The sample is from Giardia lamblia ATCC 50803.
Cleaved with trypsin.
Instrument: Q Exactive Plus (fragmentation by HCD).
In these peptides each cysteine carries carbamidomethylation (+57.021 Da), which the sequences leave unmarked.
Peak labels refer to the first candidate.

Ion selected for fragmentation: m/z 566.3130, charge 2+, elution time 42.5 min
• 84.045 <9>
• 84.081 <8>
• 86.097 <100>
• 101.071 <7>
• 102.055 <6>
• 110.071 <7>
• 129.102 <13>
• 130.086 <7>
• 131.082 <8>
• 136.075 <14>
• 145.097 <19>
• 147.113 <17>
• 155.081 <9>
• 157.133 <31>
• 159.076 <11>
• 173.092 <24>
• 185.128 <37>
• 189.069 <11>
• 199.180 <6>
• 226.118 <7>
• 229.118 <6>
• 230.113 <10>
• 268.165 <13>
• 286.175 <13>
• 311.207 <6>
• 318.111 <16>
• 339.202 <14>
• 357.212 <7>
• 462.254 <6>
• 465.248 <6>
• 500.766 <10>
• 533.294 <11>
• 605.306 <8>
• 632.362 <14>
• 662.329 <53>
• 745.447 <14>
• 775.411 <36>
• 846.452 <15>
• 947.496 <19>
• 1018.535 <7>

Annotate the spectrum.
immonium Q-17 = 84.045, immonium K-17 = 84.081, immonium L/I = 86.097, immonium Q = 101.071, y1-18 = 129.102, y1-17 = 130.086, int AT-28 = 145.097, y1 = 147.113, int AT-18 = 155.081, a2 = 157.133, int AT = 173.092, b2 = 185.128, b3-18 = 268.165, b3 = 286.175, b4-18 = 339.202, b4 = 357.212, y9-18^2+ = 465.248, y10-18^2+ = 500.766, y5 = 605.306, y6 = 662.329, y7 = 775.411, y8 = 846.452, y9 = 947.496, y10 = 1018.535

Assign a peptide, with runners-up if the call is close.
LATALGCGQIK, 0.99

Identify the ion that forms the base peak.
m/z 86.097: immonium L/I, the immonium ion of leucine or isoleucine.